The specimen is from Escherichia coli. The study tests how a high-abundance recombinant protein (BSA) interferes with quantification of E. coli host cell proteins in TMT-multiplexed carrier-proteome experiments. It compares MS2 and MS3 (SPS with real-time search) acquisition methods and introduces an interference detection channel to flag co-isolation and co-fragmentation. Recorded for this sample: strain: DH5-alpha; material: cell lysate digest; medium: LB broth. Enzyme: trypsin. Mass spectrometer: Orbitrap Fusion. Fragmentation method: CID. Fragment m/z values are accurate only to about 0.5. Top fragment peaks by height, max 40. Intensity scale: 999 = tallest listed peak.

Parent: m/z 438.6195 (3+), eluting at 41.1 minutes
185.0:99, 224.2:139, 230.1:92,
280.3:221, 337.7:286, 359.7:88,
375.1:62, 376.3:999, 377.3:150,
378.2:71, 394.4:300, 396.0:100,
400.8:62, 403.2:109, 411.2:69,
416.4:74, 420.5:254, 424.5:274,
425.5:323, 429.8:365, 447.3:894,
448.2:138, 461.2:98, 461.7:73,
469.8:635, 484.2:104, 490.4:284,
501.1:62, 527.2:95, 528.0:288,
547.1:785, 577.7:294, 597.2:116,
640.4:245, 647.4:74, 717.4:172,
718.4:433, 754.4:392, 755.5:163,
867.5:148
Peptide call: IAQTLLNLAK(+229.16) - confident, 99%
Intensity explained: 53%; From protein: cAMP-activated global transcriptional regulator CRP (crp, P0ACK0); Protein positions: 144-153; Taxon: Escherichia coli; Precursor neutral mass: 1312.837 Da
Marked peaks:
376.3: y1
447.3: y2
469.8: b9++
754.4: b7
425.5: b8-H2O++
394.4: y5++
337.7: y4++
640.4: b6
755.5: b7 isotope
377.3: y1 isotope
867.5: b8
224.2: y2++
448.2: y2 isotope
185.0: b2
527.2: b5
501.1: y7++